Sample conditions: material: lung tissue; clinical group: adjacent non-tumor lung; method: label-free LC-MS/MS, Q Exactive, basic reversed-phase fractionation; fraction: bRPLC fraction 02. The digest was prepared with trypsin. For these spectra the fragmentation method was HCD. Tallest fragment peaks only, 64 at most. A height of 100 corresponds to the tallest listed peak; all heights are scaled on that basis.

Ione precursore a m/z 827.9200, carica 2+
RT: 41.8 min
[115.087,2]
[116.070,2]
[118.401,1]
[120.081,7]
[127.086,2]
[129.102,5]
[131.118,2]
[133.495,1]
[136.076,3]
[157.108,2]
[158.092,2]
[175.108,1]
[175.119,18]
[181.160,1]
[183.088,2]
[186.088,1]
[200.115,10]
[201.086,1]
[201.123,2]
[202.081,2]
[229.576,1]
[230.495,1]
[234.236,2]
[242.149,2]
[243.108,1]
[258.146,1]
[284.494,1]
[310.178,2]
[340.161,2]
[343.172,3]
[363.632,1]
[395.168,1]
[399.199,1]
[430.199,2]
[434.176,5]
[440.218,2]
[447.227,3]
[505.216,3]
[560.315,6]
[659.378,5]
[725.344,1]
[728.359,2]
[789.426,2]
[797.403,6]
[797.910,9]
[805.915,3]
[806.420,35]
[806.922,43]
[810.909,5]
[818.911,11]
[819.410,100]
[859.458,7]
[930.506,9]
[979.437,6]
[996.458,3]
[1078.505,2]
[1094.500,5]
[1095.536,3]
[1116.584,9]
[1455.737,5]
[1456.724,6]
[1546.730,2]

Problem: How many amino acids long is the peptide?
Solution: 16 amino acid residues.

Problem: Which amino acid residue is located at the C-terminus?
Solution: It is arginine (R).

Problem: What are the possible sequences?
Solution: (carb)-RGPGGAWAAEVISNAR
Confidence: 90%

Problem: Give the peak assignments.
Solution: 157.108 = y1-H2O, 158.092 = y1-NH3, 175.119 = y1, 186.088 = internal NA, 200.115 = b1, 201.086 = internal AE, 201.123 = internal IS, 202.081 = internal SN, 343.172 = y3-NH3, 430.199 = y4-NH3, 447.227 = y4, 560.315 = y5, 659.378 = y6, 725.344 = b7, 728.359 = y15++, 818.911 = parent-H2O++, 819.410 = parent-NH3++, 859.458 = y8, 930.506 = y9, 979.437 = b10-NH3, 996.458 = b10, 1078.505 = b11-NH3, 1095.536 = b11, 1116.584 = y10, 1455.737 = y15